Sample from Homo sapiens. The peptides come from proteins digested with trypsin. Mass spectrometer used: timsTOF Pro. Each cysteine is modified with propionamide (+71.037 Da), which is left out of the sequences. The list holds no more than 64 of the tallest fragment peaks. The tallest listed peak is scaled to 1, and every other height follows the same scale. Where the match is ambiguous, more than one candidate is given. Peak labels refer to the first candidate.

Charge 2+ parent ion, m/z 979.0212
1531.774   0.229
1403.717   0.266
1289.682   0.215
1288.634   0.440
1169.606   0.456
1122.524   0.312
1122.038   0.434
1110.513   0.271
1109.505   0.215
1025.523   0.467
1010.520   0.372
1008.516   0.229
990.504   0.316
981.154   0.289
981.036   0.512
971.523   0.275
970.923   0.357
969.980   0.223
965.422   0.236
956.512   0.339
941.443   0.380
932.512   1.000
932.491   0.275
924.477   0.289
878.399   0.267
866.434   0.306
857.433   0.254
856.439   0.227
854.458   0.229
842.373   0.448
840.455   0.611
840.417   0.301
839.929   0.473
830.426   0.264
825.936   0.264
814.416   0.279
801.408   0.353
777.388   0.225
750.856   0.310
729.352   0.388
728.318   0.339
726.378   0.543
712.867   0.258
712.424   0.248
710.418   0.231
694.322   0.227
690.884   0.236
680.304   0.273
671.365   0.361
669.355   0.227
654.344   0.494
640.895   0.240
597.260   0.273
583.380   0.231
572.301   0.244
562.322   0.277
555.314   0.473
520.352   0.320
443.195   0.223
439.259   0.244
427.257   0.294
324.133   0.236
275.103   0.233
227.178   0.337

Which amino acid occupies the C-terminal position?
L/I (leucine or isoleucine).

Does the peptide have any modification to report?
Nope.

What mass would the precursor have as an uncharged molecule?
Take the m/z, subtract 1.00728, multiply what remains by 2, and you get 1956.028 Da.

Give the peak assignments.
520.352 -> y(4), 932.512 -> y(8), 830.426 -> y(16)++, 227.178 -> b(2) +II, 427.257 -> b(4) +AE, 555.314 -> b(6) +GA, 669.355 -> b(7) +N, 726.378 -> b(8) +G, 924.477 -> b(10) +PT, 1025.523 -> b(11) +T, 839.929 -> b(17)++, 857.433 -> y(17)-NH3++, 1008.516 -> b(11)-NH3, 654.344 -> PEADKI internal

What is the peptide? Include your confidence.
1) IIAEGANGPTTPEADKIFL [0.99]